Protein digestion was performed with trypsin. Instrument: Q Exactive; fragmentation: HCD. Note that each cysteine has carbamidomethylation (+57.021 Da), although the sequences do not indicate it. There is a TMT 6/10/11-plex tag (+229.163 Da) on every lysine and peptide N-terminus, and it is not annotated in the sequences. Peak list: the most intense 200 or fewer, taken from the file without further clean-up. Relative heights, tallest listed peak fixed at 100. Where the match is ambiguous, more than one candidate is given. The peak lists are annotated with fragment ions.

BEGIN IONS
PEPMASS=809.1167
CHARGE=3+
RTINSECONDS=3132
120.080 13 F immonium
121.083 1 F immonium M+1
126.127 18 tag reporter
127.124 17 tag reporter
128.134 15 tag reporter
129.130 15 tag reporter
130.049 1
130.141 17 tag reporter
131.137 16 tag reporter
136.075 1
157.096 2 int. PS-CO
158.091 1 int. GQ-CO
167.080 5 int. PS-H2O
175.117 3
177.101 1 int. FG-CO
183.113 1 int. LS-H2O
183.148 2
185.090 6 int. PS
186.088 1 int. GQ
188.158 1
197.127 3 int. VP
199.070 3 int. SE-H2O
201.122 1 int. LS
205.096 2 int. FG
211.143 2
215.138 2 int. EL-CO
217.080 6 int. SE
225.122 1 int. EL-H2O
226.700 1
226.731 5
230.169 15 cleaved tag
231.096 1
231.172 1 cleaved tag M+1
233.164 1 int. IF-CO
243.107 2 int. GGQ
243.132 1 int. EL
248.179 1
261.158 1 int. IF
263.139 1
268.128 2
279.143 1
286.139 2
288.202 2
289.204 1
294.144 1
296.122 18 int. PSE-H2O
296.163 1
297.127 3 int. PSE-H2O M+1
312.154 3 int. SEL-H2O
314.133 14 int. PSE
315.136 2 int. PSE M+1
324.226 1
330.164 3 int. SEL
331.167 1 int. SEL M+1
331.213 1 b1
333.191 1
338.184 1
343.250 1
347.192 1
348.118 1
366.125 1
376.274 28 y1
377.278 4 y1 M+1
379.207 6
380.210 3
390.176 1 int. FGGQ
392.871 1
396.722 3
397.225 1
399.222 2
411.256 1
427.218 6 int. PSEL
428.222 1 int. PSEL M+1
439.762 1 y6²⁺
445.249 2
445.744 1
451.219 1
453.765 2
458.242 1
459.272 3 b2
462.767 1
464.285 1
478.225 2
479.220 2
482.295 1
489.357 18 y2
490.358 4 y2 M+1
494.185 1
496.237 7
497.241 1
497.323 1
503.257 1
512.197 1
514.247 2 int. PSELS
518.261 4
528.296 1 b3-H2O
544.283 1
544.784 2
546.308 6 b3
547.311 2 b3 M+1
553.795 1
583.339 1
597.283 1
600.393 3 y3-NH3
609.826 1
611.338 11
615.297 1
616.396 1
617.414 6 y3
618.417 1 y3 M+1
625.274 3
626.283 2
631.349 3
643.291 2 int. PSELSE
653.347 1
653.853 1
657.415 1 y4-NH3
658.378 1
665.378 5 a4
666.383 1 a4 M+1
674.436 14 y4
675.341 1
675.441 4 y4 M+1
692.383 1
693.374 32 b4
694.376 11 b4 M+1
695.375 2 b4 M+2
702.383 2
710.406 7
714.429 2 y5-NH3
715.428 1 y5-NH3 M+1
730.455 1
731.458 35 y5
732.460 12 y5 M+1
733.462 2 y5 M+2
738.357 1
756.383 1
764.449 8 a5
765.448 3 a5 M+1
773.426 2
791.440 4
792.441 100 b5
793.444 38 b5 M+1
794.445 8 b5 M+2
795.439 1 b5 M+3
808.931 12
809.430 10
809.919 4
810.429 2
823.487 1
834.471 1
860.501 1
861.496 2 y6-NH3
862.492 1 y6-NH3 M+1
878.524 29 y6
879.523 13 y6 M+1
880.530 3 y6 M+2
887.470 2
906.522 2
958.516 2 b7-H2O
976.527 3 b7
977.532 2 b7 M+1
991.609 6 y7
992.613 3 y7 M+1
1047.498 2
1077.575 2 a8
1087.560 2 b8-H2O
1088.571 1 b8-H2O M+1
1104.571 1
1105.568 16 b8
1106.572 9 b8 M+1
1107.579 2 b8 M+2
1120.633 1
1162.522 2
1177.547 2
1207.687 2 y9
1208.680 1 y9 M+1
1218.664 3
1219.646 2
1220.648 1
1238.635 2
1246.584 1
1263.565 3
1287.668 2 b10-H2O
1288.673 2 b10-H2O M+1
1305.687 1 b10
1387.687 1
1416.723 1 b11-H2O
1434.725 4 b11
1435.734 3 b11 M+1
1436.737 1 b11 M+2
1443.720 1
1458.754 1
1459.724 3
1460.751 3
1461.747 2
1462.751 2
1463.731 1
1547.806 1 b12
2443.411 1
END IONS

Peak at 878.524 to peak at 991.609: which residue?
The step is 113.085; leucine or isoleucine (L/I) has residue mass 113.084 and matches it.

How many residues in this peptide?
The peptide has 18 residues.

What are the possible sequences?
#1 TQSFVPSELSEIFGGQLK (0.99)

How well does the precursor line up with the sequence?
Theory gives m/z 809.1175; the error is then -1.0 ppm.